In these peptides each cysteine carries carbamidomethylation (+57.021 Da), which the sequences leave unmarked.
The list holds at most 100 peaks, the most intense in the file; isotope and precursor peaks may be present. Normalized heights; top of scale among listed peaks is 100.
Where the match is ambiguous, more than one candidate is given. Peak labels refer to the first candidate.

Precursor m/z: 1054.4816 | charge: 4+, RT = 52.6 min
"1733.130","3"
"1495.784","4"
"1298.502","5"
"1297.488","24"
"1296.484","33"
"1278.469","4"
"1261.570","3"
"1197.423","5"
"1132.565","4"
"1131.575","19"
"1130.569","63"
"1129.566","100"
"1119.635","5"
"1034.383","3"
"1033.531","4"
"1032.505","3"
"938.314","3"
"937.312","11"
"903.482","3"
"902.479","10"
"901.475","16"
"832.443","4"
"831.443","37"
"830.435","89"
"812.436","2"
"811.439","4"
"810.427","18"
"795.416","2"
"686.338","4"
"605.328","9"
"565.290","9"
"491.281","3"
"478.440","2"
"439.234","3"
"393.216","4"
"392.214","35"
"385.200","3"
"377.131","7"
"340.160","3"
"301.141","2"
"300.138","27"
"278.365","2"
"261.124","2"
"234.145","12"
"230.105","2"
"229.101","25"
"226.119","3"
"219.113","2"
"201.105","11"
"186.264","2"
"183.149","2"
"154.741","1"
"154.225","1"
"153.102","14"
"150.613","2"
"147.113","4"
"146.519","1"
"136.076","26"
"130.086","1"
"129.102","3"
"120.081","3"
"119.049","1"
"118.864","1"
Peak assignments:
147.113,y1
234.145,y2
392.214,y4
491.281,y5
605.328,y6
830.435,y8
901.475,y9
1032.505,y10
1129.566,y11
565.290,y11^2
219.113,b2
937.312,b8
1197.423,b10
1296.484,b11
129.102,y1-18
130.086,y1-17
201.105,b2-18
1278.469,b11-18
226.119,PQ internal
229.101,PM internal
261.124,PY internal
300.138,PMA internal
340.160,PQN internal
377.131,SSSD internal
385.200,PMR internal
120.081,Imm-F
136.076,Imm-Y
230.105,PM internal isotope
301.141,PMA internal isotope
393.216,y4 isotope
831.443,y8 isotope
832.443,y8 2nd isotope
902.479,y9 isotope
903.482,y9 2nd isotope
938.314,b8 isotope
1130.569,y11 isotope
1131.575,y11 2nd isotope
1297.488,b11 isotope
1298.502,b11 2nd isotope
Best match: AFDEDEDDPYVPMRPGVATPLVSSSDYMPMAPQNVSASK with an M+1 precursor, probability 90%
Modified residues: none
Intensity explained: 88%
Cleavages seen: 13 of 38
Source protein: Insulin receptor substrate 4 (IRS4, O14654)
Protein's organism: Homo sapiens
Precursor neutral mass: 4213.897 Da (M+1 peak)

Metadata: The sample originates from Homo sapiens. Protease: trypsin. The method of fragmentation was HCD.